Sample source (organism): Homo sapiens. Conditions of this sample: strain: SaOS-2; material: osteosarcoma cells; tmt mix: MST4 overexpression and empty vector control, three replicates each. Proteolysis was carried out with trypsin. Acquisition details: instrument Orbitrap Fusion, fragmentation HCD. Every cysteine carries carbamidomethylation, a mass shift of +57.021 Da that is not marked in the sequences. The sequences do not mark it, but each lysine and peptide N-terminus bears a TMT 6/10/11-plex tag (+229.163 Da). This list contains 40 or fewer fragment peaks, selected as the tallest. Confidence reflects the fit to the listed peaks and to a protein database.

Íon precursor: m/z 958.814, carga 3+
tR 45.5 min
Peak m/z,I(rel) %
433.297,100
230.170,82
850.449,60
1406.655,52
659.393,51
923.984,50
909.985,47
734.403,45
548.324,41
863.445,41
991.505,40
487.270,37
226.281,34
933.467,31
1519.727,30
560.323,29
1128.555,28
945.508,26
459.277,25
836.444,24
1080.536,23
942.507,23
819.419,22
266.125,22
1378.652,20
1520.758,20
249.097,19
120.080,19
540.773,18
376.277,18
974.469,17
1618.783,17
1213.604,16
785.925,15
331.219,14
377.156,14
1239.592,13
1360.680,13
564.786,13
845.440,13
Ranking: {"TQTVCNFT[-18.0106]DGALVQHQEWDGK": "favoured, 65%", "TQTVCNFTD[-18.0106]GALVQHQEWDGK": "outside chance, 25%"}
Same sequence; the site is what is uncertain.
Neutral mass: 2873.420 Da
Matched peaks, taking the likeliest candidate: 120.080 (imm. F), 230.170 (intact tag), 266.125 (int. QH), 331.219 (b1), 376.277 (y1), 433.297 (y2), 459.277 (b2), 548.324 (y3), 560.323 (b3), 564.786 (y7^2), 659.393 (b4), 734.403 (y4), 819.419 (b5), 845.440 (y5-H2O), 863.445 (y5), 933.467 (b6), 974.469 (y6-NH3), 991.505 (y6), 1080.536 (b7), 1128.555 (y7), 1239.592 (y8-NH3), 1406.655 (b11), 1519.727 (b12)